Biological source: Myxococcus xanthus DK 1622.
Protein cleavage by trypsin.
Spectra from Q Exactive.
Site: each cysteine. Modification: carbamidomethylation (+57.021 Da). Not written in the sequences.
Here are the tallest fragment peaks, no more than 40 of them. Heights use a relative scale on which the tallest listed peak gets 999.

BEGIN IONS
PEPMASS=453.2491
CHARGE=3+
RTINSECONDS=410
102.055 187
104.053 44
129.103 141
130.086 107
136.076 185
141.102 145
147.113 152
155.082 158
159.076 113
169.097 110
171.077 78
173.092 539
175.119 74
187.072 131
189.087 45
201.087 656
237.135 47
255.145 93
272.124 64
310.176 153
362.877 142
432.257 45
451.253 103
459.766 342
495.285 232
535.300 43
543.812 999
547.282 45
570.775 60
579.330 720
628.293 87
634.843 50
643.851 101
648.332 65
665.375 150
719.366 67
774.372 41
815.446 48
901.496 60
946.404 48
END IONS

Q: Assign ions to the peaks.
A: 102.055 -> immonium E; 141.102 -> int(AP-CO); 169.097 -> int(AP); 173.092 -> a2; 175.119 -> y1; 201.087 -> b2; 255.145 -> y2-NH3; 272.124 -> b3; 362.877 -> y10+++; 451.253 -> y8-NH3++; 459.766 -> y8++; 495.285 -> y9++; 535.300 -> y10-NH3++; 543.812 -> y10++; 579.330 -> y11++; 634.843 -> y12-H2O++; 643.851 -> y12++; 665.375 -> y6; 901.496 -> y8-NH3

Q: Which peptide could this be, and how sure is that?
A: AEAPAPRPAPQPR
Probability: 99%